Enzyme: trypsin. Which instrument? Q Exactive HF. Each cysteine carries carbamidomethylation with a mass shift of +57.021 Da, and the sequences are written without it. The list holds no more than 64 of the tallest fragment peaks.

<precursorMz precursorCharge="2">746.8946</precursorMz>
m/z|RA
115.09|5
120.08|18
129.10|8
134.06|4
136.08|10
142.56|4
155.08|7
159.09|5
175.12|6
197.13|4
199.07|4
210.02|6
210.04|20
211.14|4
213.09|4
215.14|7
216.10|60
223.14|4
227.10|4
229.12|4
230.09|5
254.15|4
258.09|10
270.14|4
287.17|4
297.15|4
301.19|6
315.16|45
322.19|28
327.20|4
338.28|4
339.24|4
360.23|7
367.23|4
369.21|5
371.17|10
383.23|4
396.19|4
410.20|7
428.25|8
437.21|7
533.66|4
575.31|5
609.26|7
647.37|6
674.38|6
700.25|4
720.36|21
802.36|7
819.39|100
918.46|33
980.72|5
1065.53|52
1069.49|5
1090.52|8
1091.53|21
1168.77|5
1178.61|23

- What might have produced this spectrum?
  TNVLFVPLGDDFR (prob. 0.99)

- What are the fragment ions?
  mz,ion
175.12,y1
322.19,y2
437.21,y3
609.26,y5
819.39,y7
410.20,y7++
918.46,y8
1065.53,y9
1178.61,y10
216.10,b2
315.16,b3
428.25,b4
575.31,b5
674.38,b6
802.36,y7-NH3
199.07,b2-NH3
297.15,b3-H2O
287.17,a3
197.13,internal-VP
211.14,internal-PL
327.20,internal-NVL
360.23,internal-VLF
367.23,internal-VPLG
120.08,imm(F)

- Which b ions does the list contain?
  b2, b3, b4, b5 and b6.